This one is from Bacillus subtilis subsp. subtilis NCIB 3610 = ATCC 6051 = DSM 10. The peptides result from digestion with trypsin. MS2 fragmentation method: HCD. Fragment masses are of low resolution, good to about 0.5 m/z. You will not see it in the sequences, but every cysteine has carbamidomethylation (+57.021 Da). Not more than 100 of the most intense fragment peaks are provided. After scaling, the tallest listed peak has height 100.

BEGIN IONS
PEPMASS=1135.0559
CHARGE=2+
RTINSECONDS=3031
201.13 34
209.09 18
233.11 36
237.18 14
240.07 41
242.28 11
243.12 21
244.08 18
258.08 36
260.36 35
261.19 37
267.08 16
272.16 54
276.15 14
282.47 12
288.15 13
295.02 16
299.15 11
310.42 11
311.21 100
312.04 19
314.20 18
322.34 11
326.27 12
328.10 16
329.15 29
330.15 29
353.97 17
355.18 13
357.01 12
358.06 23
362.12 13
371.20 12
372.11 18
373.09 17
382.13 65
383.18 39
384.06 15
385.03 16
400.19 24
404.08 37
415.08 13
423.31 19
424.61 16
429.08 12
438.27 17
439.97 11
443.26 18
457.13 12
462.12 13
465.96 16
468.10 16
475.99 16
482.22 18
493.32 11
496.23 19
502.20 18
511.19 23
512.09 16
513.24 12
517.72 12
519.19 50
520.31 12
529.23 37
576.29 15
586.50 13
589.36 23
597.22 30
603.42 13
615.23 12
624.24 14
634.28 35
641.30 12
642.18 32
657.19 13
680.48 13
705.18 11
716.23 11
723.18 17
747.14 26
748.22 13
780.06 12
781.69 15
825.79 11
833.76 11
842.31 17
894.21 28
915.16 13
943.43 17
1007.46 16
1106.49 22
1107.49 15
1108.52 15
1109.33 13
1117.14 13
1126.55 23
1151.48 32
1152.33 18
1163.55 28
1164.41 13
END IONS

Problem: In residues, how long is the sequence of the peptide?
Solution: It contains 20 residues.

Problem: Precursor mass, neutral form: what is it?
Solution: The m/z less the proton mass (1.00728), all multiplied by 2, is 2268.097 Da.

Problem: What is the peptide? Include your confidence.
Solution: EQAAELPYTGTTLFIDDQTR - secure, 99%

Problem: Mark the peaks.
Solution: 240.07: b2-H2O | 258.08: b2 | 276.15: y2 | 329.15: b3 | 372.11: a4 | 382.13: b4-H2O | 400.19: b4 | 404.08: y3 | 502.20: y4-NH3 | 511.19: b5-H2O | 519.19: y4 | 520.31: y4 13C | 529.23: b5 | 624.24: b6-H2O | 634.28: y5 | 642.18: b6 | 1007.46: y8 | 1108.52: y9

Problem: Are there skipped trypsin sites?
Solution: No, none.

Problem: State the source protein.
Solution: Surfactin synthase subunit 3 (srfAC, Q08787), residues 573 to 592.